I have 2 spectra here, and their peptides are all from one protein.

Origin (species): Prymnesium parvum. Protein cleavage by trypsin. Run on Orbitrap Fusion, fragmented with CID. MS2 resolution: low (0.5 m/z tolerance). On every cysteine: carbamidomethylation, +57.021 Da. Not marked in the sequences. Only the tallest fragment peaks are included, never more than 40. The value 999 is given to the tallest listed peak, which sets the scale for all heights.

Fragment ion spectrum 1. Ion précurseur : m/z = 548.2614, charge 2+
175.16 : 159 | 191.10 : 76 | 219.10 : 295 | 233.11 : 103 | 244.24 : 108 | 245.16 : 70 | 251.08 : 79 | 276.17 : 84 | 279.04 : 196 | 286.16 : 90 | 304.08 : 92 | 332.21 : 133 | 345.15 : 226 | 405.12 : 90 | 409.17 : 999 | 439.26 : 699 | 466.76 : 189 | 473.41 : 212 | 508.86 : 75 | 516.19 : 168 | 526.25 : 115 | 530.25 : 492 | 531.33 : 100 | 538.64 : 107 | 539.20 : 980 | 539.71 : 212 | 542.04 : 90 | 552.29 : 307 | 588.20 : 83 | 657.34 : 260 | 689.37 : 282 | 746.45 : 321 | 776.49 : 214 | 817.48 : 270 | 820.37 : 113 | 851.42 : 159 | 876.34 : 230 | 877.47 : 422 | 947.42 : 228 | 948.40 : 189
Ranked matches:
1. YDAGHIYTR, 99%
Fragment matches: y1 175.16 | a2 251.08 | y2 276.17 | b2 279.04 | b3-H2O 332.21 | y5 2+ 345.15 | y7 2+ 409.17 | y3 439.26 | y8 2+ 466.76 | b5-H2O 526.25 | prec-H2O 2+ 539.20 | y4 552.29 | b6 657.34 | y5 689.37 | y6 746.45 | y7 817.48 | b7 820.37

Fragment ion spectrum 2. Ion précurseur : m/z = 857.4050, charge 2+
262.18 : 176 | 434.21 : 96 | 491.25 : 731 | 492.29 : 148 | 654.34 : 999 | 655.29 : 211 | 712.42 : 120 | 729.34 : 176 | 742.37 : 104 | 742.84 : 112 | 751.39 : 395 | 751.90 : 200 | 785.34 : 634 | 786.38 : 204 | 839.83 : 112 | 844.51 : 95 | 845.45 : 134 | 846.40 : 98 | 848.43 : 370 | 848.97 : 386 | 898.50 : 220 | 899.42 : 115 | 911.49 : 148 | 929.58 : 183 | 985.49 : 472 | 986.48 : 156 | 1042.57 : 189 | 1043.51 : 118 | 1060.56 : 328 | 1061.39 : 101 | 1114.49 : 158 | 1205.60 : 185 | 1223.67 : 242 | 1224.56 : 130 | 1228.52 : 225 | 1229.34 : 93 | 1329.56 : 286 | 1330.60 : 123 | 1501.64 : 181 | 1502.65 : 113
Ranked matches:
1. IVTATNESLMYGGDSR, 99%
Fragment matches: y2 262.18 | y4 434.21 | y5 491.25 | y5 M+1 492.29 | y6 654.34 | y6 M+1 655.29 | b7-NH3 712.42 | b7 729.34 | y14-H2O 2+ 742.37 | y14 2+ 751.39 | y7 785.34 | y7 M+1 786.38 | prec-H2O 2+ 848.43 | y8 898.50 | y8 M+1 899.42 | b9-H2O 911.49 | b9 929.58 | y9 985.49 | y9 M+1 986.48 | b10-H2O 1042.57 | b10 1060.56 | b10 M+1 1061.39 | y10 1114.49 | b11-H2O 1205.60 | b11 1223.67 | b11 M+1 1224.56 | y11 1228.52 | y11 M+1 1229.34 | y12 1329.56 | y12 M+1 1330.60 | y14 1501.64 | y14 M+1 1502.65

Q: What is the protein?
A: Uncharacterized protein (AB1Y20_009519, A0AB34K4G8).

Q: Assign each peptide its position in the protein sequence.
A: YDAGHIYTR (40-48), IVTATNESLMYGGDSR (351-366).

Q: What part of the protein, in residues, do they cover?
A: They cover 2% of the protein, 25 of its 1374 residues.